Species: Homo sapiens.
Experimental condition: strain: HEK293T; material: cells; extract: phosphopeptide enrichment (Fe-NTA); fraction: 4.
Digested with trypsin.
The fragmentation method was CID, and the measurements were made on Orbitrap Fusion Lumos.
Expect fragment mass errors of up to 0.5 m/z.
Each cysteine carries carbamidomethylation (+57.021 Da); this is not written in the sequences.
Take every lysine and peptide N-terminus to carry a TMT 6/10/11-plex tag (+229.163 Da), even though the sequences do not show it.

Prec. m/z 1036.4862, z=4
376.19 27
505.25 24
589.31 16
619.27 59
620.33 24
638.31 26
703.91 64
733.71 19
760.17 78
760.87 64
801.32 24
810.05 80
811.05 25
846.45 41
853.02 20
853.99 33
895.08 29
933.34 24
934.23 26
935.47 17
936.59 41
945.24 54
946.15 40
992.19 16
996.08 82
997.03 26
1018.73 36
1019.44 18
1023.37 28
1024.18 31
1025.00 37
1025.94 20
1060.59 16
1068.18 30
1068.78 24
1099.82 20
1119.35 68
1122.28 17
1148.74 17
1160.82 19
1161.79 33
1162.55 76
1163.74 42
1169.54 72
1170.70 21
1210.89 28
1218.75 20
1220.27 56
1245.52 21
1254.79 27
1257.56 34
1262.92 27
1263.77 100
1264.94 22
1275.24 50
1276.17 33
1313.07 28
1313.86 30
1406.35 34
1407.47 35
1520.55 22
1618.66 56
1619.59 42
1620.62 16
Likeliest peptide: EGS(+79.97)AFEDDDMLVSTTTSNLLLESEQSTSNLNEK
How sure: confident
Modifications: phosphorylation on S3
Elemental formula: C164[13C]8H279N40[15N]2O71PS
Error: -0.5 ppm
Share of listed intensity explained: 36%
Bonds covered: 14 of 32
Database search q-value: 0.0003
Protein match: Double-strand-break repair protein rad21 homolog (RAD21, O60216)
Protein positions: 173-205
Taxon: Homo sapiens
Precursor neutral mass: 4141.916 Da
Fragment assignments: 996.08: b16-H2O++ | 1169.54: y19++ or b20-H3PO4++ | 619.27: y3 | 1618.66: b12 | 1275.24: b21++ or b9 | 1619.59: b12 iso1 | 846.45: y5 | 1025.00: y16++ | 1407.47: b10 iso1 | 1406.35: b10 | 1161.79: b19++ | 1068.18: y17++ | 1313.07: y22++ | 376.19: y1 | 1262.92: y21++ | 638.31: b9++ | 801.32: b5 | 620.33: y3 iso1 | 505.25: y2 | 933.34: y6 | 1520.55: b12-H3PO4 | 1218.75: b20++